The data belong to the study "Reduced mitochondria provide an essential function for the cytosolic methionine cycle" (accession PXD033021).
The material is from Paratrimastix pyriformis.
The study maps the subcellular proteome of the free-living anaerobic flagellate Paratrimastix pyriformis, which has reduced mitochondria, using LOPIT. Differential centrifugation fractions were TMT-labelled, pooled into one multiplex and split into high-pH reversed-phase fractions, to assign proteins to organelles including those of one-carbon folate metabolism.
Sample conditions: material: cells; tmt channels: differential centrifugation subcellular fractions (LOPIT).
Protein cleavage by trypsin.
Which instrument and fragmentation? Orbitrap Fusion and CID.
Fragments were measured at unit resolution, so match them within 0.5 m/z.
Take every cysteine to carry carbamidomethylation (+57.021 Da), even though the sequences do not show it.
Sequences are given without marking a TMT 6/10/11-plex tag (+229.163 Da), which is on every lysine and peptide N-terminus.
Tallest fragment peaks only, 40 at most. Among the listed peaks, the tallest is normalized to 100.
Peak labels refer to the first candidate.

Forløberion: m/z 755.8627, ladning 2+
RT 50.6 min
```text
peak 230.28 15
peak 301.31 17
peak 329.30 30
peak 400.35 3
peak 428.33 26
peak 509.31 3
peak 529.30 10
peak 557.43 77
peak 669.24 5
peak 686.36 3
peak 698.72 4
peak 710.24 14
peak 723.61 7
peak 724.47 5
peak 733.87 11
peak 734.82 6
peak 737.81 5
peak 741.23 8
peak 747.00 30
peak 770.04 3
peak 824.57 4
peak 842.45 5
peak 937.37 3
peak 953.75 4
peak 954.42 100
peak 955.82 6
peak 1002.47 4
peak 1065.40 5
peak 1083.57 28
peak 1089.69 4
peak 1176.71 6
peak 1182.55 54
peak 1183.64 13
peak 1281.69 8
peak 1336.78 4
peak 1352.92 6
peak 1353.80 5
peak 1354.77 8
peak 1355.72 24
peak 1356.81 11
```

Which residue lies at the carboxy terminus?
Residue: arginine (R).

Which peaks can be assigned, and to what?
mz,ion
509.31,y4
669.24,y5 +C
954.42,y8 +PST
1083.57,y9 +E
1182.55,y10 +V
329.30,b1 +V
428.33,b2 +V
557.43,b3 +E
842.45,b6 +PST
1002.47,b7 +C
1089.69,b8 +S
1176.71,b9 +S
1336.78,b10 +C
937.37,y8-NH3
1065.40,y9-H2O
723.61,b5-H2O
824.57,b6-H2O
301.31,a1
400.35,a2
529.30,a3
747.00,precursor-H2O++
1183.64,y10 isotope

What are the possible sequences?
VVEPSTCSSCR (near certain)